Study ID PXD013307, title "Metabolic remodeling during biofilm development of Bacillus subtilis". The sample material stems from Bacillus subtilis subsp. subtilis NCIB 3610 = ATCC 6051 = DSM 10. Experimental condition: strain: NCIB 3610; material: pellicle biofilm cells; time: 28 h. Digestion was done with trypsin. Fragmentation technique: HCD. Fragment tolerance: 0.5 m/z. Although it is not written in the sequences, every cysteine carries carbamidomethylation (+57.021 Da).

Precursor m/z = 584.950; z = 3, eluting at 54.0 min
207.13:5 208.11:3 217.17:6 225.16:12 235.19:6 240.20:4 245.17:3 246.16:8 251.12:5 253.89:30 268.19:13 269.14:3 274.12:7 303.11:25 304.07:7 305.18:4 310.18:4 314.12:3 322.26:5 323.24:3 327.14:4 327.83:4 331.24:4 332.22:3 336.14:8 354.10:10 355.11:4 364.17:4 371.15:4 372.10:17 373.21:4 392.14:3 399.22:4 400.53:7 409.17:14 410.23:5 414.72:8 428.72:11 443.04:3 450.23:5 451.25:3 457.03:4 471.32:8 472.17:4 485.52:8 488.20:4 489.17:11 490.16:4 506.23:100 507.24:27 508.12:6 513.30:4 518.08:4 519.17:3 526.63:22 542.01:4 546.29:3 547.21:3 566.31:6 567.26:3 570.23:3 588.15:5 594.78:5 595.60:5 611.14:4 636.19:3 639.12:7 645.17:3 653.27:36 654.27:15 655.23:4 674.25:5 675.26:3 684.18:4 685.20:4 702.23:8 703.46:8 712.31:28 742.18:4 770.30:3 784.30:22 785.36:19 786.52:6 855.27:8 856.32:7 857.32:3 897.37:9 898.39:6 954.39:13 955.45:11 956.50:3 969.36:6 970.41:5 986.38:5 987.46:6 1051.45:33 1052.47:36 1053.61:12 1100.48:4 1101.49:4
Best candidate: GGS(-h2o)FFSHPGLMFPSFR
P(correct): 85%
Other candidates: nothing close
Formula: C84H113N21O19S; Monoisotopic mass: 1751.8242 Da; Matched intensity: 49%; Cleavages seen: 9 of 15; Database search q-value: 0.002; Protein: Uncharacterized protein YfmG (yfmG, O34722); Protein positions: 433-448; Organism: Bacillus subtilis; Measured neutral mass: 1751.828 Da; Order not fixed by the main ion series: G1-F4, F5-S6, S14-R16
Peak annotations: 409.17: y3+, 506.23: y4+, 253.89: y4++, 653.27: y5+, 784.30: y6+, 897.37: y7+, 954.39: y8+, 1051.45: y9+, 526.63: y9++, 594.78: y10++, 712.31: y12++, 702.23: b7+, 428.72: b9++, 969.36: b10+, 1100.48: b11+, 488.20: y4-H2O+, 489.17: y4-NH3+, 684.18: b7-H2O+, 303.11: a4+, 490.16: y4-NH3+ isotope, 507.24: y4+ isotope, 654.27: y5+ isotope, 898.39: y7+ isotope